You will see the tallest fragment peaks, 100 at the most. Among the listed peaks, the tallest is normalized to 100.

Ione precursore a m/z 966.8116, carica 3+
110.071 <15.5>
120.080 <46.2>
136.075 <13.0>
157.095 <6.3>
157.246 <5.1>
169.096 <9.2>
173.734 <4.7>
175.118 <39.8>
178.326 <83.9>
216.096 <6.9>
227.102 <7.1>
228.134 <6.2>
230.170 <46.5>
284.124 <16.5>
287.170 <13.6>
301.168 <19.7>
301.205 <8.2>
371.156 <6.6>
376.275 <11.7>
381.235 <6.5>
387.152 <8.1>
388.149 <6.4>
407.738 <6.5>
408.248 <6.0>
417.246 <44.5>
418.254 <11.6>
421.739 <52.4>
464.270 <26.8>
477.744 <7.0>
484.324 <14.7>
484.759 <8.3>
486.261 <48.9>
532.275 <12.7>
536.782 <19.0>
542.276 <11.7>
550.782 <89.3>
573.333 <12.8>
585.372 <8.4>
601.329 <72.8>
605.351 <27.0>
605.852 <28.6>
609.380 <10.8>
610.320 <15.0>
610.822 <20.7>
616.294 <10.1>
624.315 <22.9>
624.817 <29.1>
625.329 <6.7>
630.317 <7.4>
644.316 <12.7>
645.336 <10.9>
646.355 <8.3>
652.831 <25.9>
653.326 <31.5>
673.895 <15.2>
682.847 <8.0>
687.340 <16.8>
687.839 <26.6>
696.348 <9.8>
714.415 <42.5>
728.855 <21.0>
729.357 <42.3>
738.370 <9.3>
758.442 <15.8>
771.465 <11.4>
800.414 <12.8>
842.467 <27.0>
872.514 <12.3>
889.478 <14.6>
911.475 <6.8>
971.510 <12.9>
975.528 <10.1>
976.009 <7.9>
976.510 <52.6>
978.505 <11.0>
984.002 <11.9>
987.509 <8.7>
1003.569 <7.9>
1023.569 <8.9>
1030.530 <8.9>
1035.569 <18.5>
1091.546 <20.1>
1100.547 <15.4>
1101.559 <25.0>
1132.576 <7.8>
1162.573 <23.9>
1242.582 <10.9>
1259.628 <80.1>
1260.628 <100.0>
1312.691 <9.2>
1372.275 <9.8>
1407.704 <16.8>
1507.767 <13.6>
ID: (+229.16)-AYHLQEEFGSTFPADSMLLDLER (confidence 99%)
PTMs: a TMT 6/10/11-plex tag on the N-terminus
Formula: C127[13C]4H197N30[15N]O41S
Calculated mass: 2897.4108 Da
Precursor error: +0.7 ppm
Bonds covered: 19 of 22
Annotated peaks: 110.07 = imm H | 120.08 = imm F | 136.08 = imm Y | 169.10 = int PA | 175.12 = y1 | 230.17 = intact tag | 284.12 = int PAD | 301.17 = b3²⁺ | 301.21 = b1 | 371.16 = int PADS | 387.15 = int QEE | 417.25 = y3 | 421.74 = b5²⁺ | 464.27 = b2 | 477.74 = b6-NH3²⁺ | 486.26 = b6²⁺ | 532.28 = y4 | 542.28 = b7-NH3²⁺ | 550.78 = b7²⁺ | 573.33 = a3 | 601.33 = b3 | 624.32 = b8²⁺ | 624.82 = b8²⁺ 13C | 630.32 = y11²⁺ | 644.32 = b9-NH3²⁺ | 652.83 = b9²⁺ | 687.34 = b10-H2O²⁺ | 687.84 = b10-NH3²⁺ | 696.35 = b10²⁺ | 714.42 = b4 | 758.44 = y6 | 842.47 = b5 | 889.48 = y7 | 971.51 = b6 | 976.51 = y8 | 1091.55 = y9 | 1100.55 = b7 | 1162.57 = y10 | 1259.63 = y11 | 1260.63 = y11 13C | 1507.77 = y13

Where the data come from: The sample was taken from Homo sapiens. Experimental condition: material: cultured cells. Digestion was done with trypsin. Instrument = Orbitrap Fusion Lumos; fragmentation = HCD.